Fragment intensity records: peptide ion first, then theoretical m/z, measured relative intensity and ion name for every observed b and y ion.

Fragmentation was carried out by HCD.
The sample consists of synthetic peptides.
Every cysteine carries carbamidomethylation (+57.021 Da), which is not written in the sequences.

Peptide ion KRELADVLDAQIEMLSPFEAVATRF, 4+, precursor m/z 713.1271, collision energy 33
[
(166.086, 10%) <y1>
(285.203, 2%) <b2>
(297.174, 3%) <y5^2>
(322.187, 10%) <y2>
(357.201, 9%) <b6^2>
(406.735, 9%) <b7^2>
(414.246, 5%) <b3>
(423.235, 34%) <y3>
(451.589, 2%) <b12^3>
(463.277, 5%) <b8^2>
(494.272, 100%) <y4>
(494.603, 2%) <b13^3>
(519.274, 21%) <y9^2>
(520.790, 19%) <b9^2>
(527.330, 1%) <b4>
(556.309, 12%) <b10^2>
(562.790, 4%) <y10^2>
(593.341, 52%) <y5>
(598.367, 4%) <b5>
(620.338, 44%) <b11^2>
(664.378, 56%) <y6>
(676.880, 18%) <b12^2>
(686.363, 3%) <b18^3>
(713.394, 18%) <b6>
(741.402, 36%) <b13^2>
(793.420, 36%) <y7>
(806.922, 12%) <b14^2>
(812.462, 9%) <b7>
(843.440, 1%) <b23^3>
(863.464, 3%) <b15^2>
(906.980, 4%) <b16^2>
(925.547, 5%) <b8>
(940.489, 11%) <y8>
(955.506, 1%) <b17^2>
(1037.542, 24%) <y9>
(1040.573, 8%) <b9>
(1111.611, 3%) <b10>
(1124.573, 8%) <y10>
(1239.669, 1%) <b11>
]

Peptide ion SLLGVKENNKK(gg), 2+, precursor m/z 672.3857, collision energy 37
[
(201.123, 100%) <b2>
(261.156, 57%) <y1>
(314.207, 20%) <b3>
(371.229, 33%) <b4>
(389.251, 39%) <y2>
(437.741, 19%) <y6^2>
(487.275, 15%) <y7^2>
(503.294, 17%) <y3>
(515.786, 15%) <y8^2>
(572.328, 23%) <y9^2>
(617.337, 29%) <y4>
(628.870, 5%) <y10^2>
(727.435, 12%) <b7>
(746.379, 35%) <y5>
(874.474, 67%) <y6>
(955.521, 8%) <b9>
(973.543, 20%) <y7>
(1030.564, 51%) <y8>
(1143.648, 20%) <y9>
]

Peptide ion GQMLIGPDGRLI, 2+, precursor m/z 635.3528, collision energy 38
[
(186.087, 80%) <b2>
(245.186, 1%) <y2>
(317.128, 43%) <b3>
(335.698, 2%) <y6^2>
(401.287, 2%) <y3>
(430.212, 7%) <b4>
(458.309, 46%) <y4>
(573.336, 4%) <y5>
(670.388, 21%) <y6>
(727.410, 100%) <y7>
(840.494, 54%) <y8>
(953.578, 19%) <y9>
(1084.618, 14%) <y10>
]

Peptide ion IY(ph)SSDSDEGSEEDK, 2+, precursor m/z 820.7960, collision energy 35
[
(147.113, 11%) <y1>
(262.140, 16%) <y2>
(357.121, 100%) <b2>
(444.153, 20%) <b3>
(520.225, 10%) <y4>
(607.257, 8%) <y5>
(664.278, 30%) <y6>
(793.321, 26%) <y7>
(908.348, 7%) <y8>
(995.380, 28%) <y9>
(1110.407, 22%) <y10>
(1197.439, 16%) <y11>
(1284.471, 49%) <y12>
]

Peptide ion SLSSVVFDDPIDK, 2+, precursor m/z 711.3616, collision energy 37
[
(147.113, 5%) <y1>
(201.123, 47%) <b2>
(262.140, 34%) <y2>
(288.155, 8%) <b3>
(375.224, 5%) <y3>
(472.277, 100%) <y4>
(474.256, 2%) <b5>
(587.304, 18%) <y5>
(702.330, 10%) <y6>
(849.399, 25%) <y7>
(948.467, 23%) <y8>
(1047.536, 4%) <y9>
(1134.568, 4%) <y10>
(1221.600, 5%) <y11>
]

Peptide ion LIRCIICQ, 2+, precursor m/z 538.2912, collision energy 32
[
(147.076, 81%) <y1>
(227.175, 14%) <b2>
(307.107, 68%) <y2>
(543.307, 18%) <b4>
(656.391, 60%) <b5>
(769.475, 100%) <b6>
(849.407, 45%) <y6>
(929.506, 26%) <b7>
(962.491, 18%) <y7>
]

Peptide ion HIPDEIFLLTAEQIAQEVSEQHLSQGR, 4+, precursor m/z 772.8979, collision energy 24
[
(232.140, 2%) <y2>
(251.150, 20%) <b2>
(353.182, 4%) <b6^2>
(360.199, 2%) <y3>
(426.716, 29%) <b7^2>
(447.231, 8%) <y4>
(477.741, 4%) <y8^2>
(483.258, 49%) <b8^2>
(521.257, 9%) <y9^2>
(539.800, 29%) <b9^2>
(560.315, 3%) <y5>
(570.624, 3%) <y15^3>
(570.791, 8%) <y10^2>
(590.324, 27%) <b10^2>
(592.273, 6%) <b5>
(613.638, 2%) <y16^3>
(625.843, 4%) <b11^2>
(635.313, 13%) <y11^2>
(637.317, 2%) <y17^3>
(671.000, 12%) <y18^3>
(690.364, 9%) <b12^2>
(697.374, 5%) <y6>
(699.342, 25%) <y12^2>
(705.357, 31%) <b6>
(708.694, 8%) <y19^3>
(734.861, 100%) <y13^2>
(746.389, 3%) <y20^3>
(754.393, 9%) <b13^2>
(791.403, 52%) <y14^2>
(795.412, 2%) <y21^3>
(810.935, 12%) <b14^2>
(825.433, 4%) <y7>
(852.425, 50%) <b7>
(855.432, 45%) <y15^2>
(919.953, 79%) <y16^2>
(946.814, 3%) <y25^3>
(954.475, 2%) <y8>
(955.472, 62%) <y17^2>
(965.509, 50%) <b8>
(975.004, 2%) <b17^2>
(984.508, 2%) <y26^3>
(1005.996, 93%) <y18^2>
(1024.539, 1%) <b18^2>
(1041.507, 7%) <y9>
(1062.538, 37%) <y19^2>
(1078.593, 22%) <b9>
(1119.080, 10%) <y20^2>
(1140.576, 3%) <y10>
(1179.641, 6%) <b10>
(1192.614, 4%) <y21^2>
(1250.678, 4%) <b11>
(1269.618, 1%) <y11>
(1379.721, 3%) <b12>
(1397.677, 2%) <y12>
(1507.779, 3%) <b13>
]

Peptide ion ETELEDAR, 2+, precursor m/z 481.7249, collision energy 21
[
(175.119, 6%) <y1>
(231.098, 11%) <b2>
(246.156, 27%) <y2>
(302.158, 7%) <y5^2>
(360.140, 7%) <b3>
(361.183, 54%) <y3>
(366.680, 6%) <y6^2>
(417.204, 5%) <y7^2>
(473.224, 6%) <b4>
(490.226, 100%) <y4>
(603.310, 55%) <y5>
(732.352, 35%) <y6>
(833.400, 3%) <y7>
]

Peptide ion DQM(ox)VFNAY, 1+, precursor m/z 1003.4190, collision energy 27
[
(244.093, 25%) <b2>
(253.118, 2%) <y2>
(367.161, 2%) <y3>
(391.128, 100%) <b3>
(490.197, 55%) <b4>
(514.230, 4%) <y4>
(613.298, 2%) <y5>
(637.265, 16%) <b5>
(751.308, 5%) <b6>
(760.333, 3%) <y6>
(822.345, 33%) <b7>
]

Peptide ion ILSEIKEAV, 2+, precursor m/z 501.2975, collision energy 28
[
(118.086, 7%) <y1>
(189.123, 3%) <y2>
(227.175, 42%) <b2>
(314.207, 4%) <b3>
(388.213, 1%) <y7^2>
(443.250, 6%) <b4>
(444.755, 3%) <y8^2>
(446.261, 20%) <y4>
(559.345, 19%) <y5>
(688.388, 9%) <y6>
(775.420, 100%) <y7>
(813.472, 3%) <b7>
(884.509, 5%) <b8>
(888.504, 19%) <y8>
]

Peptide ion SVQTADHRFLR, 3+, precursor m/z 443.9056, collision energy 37
[
(175.119, 24%) <y1>
(187.108, 8%) <b2>
(288.203, 3%) <y2>
(296.190, 2%) <y4^2>
(364.719, 100%) <y5^2>
(422.233, 3%) <y6^2>
(435.271, 11%) <y3>
(457.751, 6%) <y7^2>
(508.275, 14%) <y8^2>
(572.305, 19%) <y9^2>
(728.431, 3%) <y5>
]

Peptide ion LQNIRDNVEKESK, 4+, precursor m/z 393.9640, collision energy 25
[
(147.113, 5%) <y1>
(234.145, 32%) <y2>
(242.150, 13%) <b2>
(246.145, 5%) <y4^2>
(360.200, 5%) <y6^2>
(363.187, 11%) <y3>
(406.554, 5%) <y10^3>
(417.222, 11%) <y7^2>
(427.728, 11%) <b7^2>
(444.569, 84%) <y11^3>
(476.248, 16%) <b12^3>
(487.255, 100%) <y12^3>
(491.282, 18%) <y4>
(552.786, 11%) <y9^2>
(609.328, 16%) <y10^2>
(620.325, 24%) <y5>
(666.349, 16%) <y11^2>
]

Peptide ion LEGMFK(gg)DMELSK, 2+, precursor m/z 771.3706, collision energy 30
[
(147.113, 29%) <y1>
(234.145, 61%) <y2>
(243.134, 63%) <b2>
(300.155, 100%) <b3>
(347.229, 36%) <y3>
(431.196, 10%) <b4>
(476.271, 17%) <y4>
(556.276, 53%) <y8^2>
(578.264, 17%) <b5>
(607.312, 34%) <y5>
(621.797, 22%) <y9^2>
(650.307, 80%) <y10^2>
(714.828, 47%) <y11^2>
(722.339, 85%) <y6>
(820.402, 10%) <b6>
(964.477, 90%) <y7>
(1066.470, 16%) <b8>
(1111.545, 94%) <y8>
(1195.512, 12%) <b9>
(1242.586, 14%) <y9>
(1299.607, 85%) <y10>
]